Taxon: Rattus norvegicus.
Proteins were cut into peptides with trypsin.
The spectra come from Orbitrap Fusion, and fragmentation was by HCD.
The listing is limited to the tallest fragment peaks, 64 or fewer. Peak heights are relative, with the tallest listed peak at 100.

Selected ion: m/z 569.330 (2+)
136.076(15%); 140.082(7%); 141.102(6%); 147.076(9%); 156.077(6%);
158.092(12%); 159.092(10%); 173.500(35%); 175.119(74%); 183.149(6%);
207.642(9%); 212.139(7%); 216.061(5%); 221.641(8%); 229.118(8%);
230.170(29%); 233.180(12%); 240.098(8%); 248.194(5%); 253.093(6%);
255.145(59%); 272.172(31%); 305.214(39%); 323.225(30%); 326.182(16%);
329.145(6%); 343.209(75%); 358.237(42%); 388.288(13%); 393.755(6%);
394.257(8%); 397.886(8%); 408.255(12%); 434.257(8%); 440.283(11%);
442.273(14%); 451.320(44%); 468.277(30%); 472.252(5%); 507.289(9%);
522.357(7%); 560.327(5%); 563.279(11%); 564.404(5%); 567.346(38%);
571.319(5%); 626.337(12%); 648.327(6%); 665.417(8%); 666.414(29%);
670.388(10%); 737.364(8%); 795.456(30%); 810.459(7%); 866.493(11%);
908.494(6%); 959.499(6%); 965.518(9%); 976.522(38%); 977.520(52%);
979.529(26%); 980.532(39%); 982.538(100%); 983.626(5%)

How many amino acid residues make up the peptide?
7 residues in total.

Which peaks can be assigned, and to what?
175.119,y1 +R
272.172,y2 +P
343.209,y3 +A
472.252,y4 +E
571.319,y5 +V
670.388,y6 +V
468.277,b1 +[TMTpro]-Y
567.346,b2 +V
666.414,b3 +V
795.456,b4 +E
866.493,b5 +A
158.092,y1-NH3
255.145,y2-NH3
326.182,y3-NH3
440.283,a1
560.327,parent-H2O^2+
136.076,immonium Y
305.214,intact tag

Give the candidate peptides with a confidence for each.
[TMTpro]-YVVEAPR
Chance of being right: 0.99
Competing matches: none close

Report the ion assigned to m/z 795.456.
The identity of the m/z 795.456 peak is b4: the first 4 residues (YVVE), charge 1+.